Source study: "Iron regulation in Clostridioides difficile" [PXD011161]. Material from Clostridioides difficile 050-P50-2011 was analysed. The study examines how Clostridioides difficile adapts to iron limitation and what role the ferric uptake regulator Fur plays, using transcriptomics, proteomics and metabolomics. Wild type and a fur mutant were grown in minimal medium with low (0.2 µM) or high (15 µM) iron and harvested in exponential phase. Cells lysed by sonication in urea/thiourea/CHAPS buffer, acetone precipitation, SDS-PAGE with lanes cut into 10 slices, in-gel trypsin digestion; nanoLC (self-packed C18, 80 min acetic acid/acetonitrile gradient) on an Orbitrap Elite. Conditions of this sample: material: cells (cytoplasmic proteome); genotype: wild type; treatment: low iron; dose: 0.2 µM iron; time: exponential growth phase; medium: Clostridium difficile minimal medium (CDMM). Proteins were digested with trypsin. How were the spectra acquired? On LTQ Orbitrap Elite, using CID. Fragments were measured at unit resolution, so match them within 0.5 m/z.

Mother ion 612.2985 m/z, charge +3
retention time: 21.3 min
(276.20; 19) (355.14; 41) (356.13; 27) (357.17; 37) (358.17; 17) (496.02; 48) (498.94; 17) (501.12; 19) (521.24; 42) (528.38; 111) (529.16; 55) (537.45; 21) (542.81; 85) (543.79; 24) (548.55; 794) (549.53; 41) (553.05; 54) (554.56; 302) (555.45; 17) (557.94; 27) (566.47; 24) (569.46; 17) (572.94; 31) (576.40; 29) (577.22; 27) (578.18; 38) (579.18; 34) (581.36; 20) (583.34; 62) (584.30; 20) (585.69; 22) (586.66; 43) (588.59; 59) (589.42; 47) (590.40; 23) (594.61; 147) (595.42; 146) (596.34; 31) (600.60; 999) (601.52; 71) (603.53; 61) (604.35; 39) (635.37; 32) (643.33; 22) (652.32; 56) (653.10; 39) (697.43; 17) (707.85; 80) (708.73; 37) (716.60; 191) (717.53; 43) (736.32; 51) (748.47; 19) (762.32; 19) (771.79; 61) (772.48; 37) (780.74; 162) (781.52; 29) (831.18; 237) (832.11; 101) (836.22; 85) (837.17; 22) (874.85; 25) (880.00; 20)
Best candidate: SSTQQQANNKLTEEEK 0.99
Molecular formula: C73H123N23O32 | Calculated monoisotopic mass: 1833.8704 Da | Matched intensity: 54% | Backbone bonds with an ion: 4 of 15 | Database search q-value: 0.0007 | Measured neutral mass: 1833.874 Da | Order not fixed by the main ion series: T3-Q4, Q6-L11, T12-K16
Explained peaks:
- 635.37: y5
- 652.32: y11++
- 716.60: y12++ +Q
- 831.18: y14++ +TQ
- 554.56: y14+++
- 600.60: b11++
- 548.55: y14-H2O+++
- 780.74: y13++ or b14++